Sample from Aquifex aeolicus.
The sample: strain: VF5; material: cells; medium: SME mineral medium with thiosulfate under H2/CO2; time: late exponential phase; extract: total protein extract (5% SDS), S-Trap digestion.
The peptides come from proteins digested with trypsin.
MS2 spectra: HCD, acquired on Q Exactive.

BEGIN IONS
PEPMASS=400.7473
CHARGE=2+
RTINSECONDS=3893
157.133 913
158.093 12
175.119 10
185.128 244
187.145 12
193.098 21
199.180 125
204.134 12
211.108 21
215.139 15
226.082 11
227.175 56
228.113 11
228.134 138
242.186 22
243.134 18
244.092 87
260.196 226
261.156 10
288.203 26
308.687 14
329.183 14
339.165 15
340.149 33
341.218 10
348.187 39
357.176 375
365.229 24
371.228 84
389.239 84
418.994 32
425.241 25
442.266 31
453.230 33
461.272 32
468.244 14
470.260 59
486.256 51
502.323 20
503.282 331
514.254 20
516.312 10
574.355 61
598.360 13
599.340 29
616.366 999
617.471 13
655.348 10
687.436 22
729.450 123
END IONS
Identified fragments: 260.20 (y2 +LK) | 389.24 (y3 +E) | 503.28 (y4 +N) | 616.37 (y5 +L) | 308.69 (y5^2+) | 729.45 (y6 +L) | 365.23 (y6^2+) | 185.13 (b2 +AL) | 242.19 (y2-H2O) | 371.23 (y3-H2O) | 486.26 (y4-NH3) | 598.36 (y5-H2O) | 599.34 (y5-NH3) | 157.13 (a2) | 199.18 (int LL-CO) | 215.14 (int EL-CO) | 226.08 (int NE-H2O) | 227.18 (int LL) | 228.13 (int LN) | 243.13 (int EL) | 244.09 (int NE) | 339.17 (int LNE-H2O) | 341.22 (int LLN) | 357.18 (int LNE) | 470.26 (int LLNE)
Peptide: ALLNELK
P(correct): 0.99
Also possible: nothing close
Elemental formula: C36H65N9O11; Monoisotopic mass: 799.4804 Da; Intensity explained: 88%; Bond coverage: 5 of 6; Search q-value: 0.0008; Protein's organism: Aquifex aeolicus